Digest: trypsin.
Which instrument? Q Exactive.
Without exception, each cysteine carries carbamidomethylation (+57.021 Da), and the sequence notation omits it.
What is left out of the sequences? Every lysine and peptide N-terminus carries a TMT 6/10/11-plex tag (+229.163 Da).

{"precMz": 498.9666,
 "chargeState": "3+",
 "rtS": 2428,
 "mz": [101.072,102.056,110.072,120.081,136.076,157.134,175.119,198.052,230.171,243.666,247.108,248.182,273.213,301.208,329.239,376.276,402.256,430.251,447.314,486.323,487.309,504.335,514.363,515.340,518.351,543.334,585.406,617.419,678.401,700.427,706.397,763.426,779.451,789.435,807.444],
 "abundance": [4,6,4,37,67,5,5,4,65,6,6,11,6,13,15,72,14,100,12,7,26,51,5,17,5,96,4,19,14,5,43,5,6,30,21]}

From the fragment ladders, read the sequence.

Precursor (3+) at m/z 498.9666: neutral mass 1493.878 Da.

Beginning at water plus a proton (19.018), read the y ions from the C-terminus:
y1 376.276: +357.258 = K(+229.16)
y2 504.335: +128.059 = Q
y3 617.419: +113.084 = L/I
Last y ion to whole peptide (MH+): 877.47 = a gap that this step does not resolve

Start at 1.007 (a proton) and follow the b series from the N-terminus:
b1 301.208: +300.201 = A with the terminal +229.16
b2 430.251: +129.043 = E
b3 543.334: +113.083 = L/I
b4 706.397: +163.063 = Y
b5 807.444: +101.047 = T

Given the precursor mass, the b ion at 807.444 and the y ion at 617.419 break bonds that are 71.03 apart: A

The spectrum matches AELYTALQK, whose calculated mass is 1493.886 Da. The mass differences alone cannot distinguish L from I.

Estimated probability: 99%
Fragment ions: {"376.276": "y1", "504.335": "y2", "617.419": "y3", "301.208": "b1", "430.251": "b2", "543.334": "b3", "706.397": "b4", "807.444": "b5", "486.323": "y2-H2O", "487.309": "y2-NH3", "789.435": "b5-H2O", "273.213": "a1", "402.256": "a2", "515.340": "a3", "678.401": "a4", "779.451": "a5", "101.072": "immonium Q", "102.056": "immonium E", "136.076": "immonium Y", "230.171": "cleaved tag"}